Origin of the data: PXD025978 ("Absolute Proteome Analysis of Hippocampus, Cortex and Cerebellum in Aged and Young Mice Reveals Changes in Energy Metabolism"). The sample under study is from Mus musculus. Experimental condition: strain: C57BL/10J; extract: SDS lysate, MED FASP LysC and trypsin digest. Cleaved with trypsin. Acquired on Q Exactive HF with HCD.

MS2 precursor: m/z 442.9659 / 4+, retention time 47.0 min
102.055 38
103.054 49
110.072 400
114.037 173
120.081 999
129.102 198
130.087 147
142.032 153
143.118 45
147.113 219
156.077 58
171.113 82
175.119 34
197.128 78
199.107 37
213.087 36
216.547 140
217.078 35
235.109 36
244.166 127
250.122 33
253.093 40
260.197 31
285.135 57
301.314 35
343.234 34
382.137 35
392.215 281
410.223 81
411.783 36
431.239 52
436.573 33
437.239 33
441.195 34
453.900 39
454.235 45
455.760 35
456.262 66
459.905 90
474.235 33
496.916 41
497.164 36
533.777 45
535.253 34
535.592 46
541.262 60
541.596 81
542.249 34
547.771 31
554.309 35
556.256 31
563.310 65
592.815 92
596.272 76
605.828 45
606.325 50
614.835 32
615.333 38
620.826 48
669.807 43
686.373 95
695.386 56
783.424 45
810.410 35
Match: FDEHDGPVRGIDFHK (prob. 90%)
Calculated monoisotopic mass: 1767.8329 Da
Mass error: +0.9 ppm
Matched intensity: 53%
Source protein: Coatomer subunit alpha (Copa, Q8CIE6)
Position in protein: 47-61
Species: Mus musculus
Precursor neutral mass: 1767.834 Da
Residues whose order the peaks leave open: D2-E3, G6-D12, F13-H14
Interpreted peaks: y1 at 147.113, y3 at 431.239, y10++ at 563.310, y11++ at 620.826, y12+++ at 459.905, y14+++ at 541.262, b12++ at 669.807, y1-H2O at 129.102, y1-NH3 at 130.087, y10-H2O++ at 554.309, a2 at 235.109, internal-GI-CO at 143.118, internal-GI at 171.113, internal-PV at 197.128, internal-HD at 253.093, internal-FH at 285.135, internal-DEH at 382.137, internal-DEHD at 497.164, imm. E at 102.055, imm. H at 110.072, imm. F at 120.081, y14+++ 13C at 541.596